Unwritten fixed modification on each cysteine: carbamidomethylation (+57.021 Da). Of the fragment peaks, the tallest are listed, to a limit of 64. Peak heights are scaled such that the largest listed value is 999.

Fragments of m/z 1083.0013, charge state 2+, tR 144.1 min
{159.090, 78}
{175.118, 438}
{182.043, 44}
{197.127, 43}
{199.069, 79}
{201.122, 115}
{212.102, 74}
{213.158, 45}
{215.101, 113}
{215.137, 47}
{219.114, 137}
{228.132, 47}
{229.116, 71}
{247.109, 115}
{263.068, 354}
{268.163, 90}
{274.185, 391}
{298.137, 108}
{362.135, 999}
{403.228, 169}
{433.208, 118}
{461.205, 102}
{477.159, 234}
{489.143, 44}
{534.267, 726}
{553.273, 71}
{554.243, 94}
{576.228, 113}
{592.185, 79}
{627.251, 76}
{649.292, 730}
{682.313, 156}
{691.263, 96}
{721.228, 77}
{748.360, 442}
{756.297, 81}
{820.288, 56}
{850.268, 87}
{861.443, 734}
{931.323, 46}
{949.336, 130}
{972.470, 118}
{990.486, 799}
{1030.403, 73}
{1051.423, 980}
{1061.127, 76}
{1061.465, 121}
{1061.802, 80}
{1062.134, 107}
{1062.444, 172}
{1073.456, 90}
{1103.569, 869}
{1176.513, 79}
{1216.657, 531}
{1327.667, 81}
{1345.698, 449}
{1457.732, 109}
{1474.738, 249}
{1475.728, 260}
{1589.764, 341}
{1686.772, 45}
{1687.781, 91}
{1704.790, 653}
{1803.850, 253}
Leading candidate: VDM[Oxidation]VDDEELLELVDMEVR, probability 99%
PTMs: oxidation on M3
Molecular formula: C90H149N21O36S2
Theoretical neutral mass: 2163.9916 Da
Error: -1.6 ppm
Explained intensity: 77%
Precursor neutral mass: 2163.988 Da
Order taken from the database: V1-D2
Explained peaks:
y1: 175.12
y2: 274.19
y3: 403.23
y4: 534.27
y5: 649.29
y6: 748.36
y7: 861.44
y8: 990.49
y9: 1103.57
y10: 1216.66
y11: 1345.70
y12: 1474.74
y13: 1589.76
y14: 1704.79
y15: 1803.85
b2: 215.10
b3: 362.14
b4: 461.21
b5: 576.23
b6: 691.26
b8: 949.34
y8-H2O: 972.47
y14-H2O: 1686.77
b3-CH4SO: 298.14
b7-CH4SO: 756.30
b8-H2O: 931.32
a4: 433.21
internal EV-CO: 201.12
internal LV: 213.16
internal M[Oxidation]V-CO: 219.11
internal EV: 229.12
internal M[Oxidation]V: 247.11
internal DM[Oxidation]: 263.07
internal DM[Oxidation]VD: 477.16
internal DDEE: 489.14
y12 isotope: 1475.73

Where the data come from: Digestion protease: trypsin. Spectrometer: Q Exactive.